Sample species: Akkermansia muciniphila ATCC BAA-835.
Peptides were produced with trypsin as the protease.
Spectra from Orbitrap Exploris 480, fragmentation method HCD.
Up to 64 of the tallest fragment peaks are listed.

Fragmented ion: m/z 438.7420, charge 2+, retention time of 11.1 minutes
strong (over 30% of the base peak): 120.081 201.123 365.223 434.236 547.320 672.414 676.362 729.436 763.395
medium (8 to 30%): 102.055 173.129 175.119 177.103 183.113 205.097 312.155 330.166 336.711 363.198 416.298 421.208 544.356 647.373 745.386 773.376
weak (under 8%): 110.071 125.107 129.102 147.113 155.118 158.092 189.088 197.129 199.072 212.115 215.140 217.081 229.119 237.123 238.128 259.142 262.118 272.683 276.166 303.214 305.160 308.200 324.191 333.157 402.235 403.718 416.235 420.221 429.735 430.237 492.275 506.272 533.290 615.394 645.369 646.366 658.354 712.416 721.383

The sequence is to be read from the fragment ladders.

The neutral mass calculated from the precursor m/z 438.7420 and charge 2+ is 875.469 Da.

We read the y series from the C-terminus, starting from water plus a proton (19.018):
y1 175.119: +156.101 = R
y2 276.166: +101.047 = T
y3 363.198: +87.032 = S
y4 434.236: +71.038 = A
y5 547.320: +113.084 = L/I
y6 676.362: +129.042 = E
y7 763.395: +87.033 = S
Gap between the last y ion and the whole peptide (MH+): 113.08 = L/I

b ladder, read from the N-terminal end, beginning with a proton (1.007):
b2 201.123: +200.116 = a gap consistent with L/I + S, or T + V
b3 330.166: +129.043 = E

Answer: the peptide is LSEIASTR, with calculated mass 875.471 Da. Note that the steps do not separate L from I.

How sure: confident, 99%
Peak labels: 763.40: y7 | 676.36: y6 | 434.24: y4 | 547.32: y5 | 201.12: b2 | 173.13: a2 | 175.12: y1 | 312.16: b3-H2O | 363.20: y3 | 183.11: b2-H2O | 745.39: y7-H2O | 330.17: b3 | 102.06: imm E | 217.08: int(SE) | 658.35: y6-H2O | 199.07: int(SE-H2O) | 276.17: y2 | 189.09: int(ST) | 259.14: y2-NH3 | 158.09: y1-NH3 | 429.74: precursor-H2O(2+)